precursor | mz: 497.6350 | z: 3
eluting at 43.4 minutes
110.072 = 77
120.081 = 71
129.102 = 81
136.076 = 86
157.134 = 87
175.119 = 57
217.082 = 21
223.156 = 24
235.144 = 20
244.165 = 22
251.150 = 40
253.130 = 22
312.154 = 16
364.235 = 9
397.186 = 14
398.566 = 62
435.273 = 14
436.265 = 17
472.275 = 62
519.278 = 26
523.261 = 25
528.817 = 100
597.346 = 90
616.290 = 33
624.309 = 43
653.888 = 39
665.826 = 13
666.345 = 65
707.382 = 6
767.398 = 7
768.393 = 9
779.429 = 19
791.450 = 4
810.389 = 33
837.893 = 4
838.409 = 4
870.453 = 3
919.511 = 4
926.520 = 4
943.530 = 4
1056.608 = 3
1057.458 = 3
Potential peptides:
1. ALIHLAGVSLGQRR	90%
Chemical formula: C65H115N23O17
Calculated mass: 1489.8841 Da
Precursor mass error: -0.6 ppm
Explained intensity: 50%
Cleavages seen: 5 of 13
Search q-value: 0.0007
Organism: Mus musculus
Explained peaks: Imm-H = 110.072; a2 = 157.134; y1 = 175.119; int. IH-28 = 223.156; int. IH = 251.150; int. LIH = 364.235; y11^3 = 398.566; b4 = 435.273; y9^2 = 472.275; y10^2 = 528.817; y11^2 = 597.346; y12^2 = 653.888; y9-17 = 926.520

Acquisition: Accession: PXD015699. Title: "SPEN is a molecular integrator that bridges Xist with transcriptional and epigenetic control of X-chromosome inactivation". The sample material stems from Mus musculus. The sample: material: nuclear extract; extract: GFP-trap immunoprecipitate. The protein sample was treated with trypsin for digestion. Instrument and fragmentation method: Q Exactive HF-X, HCD.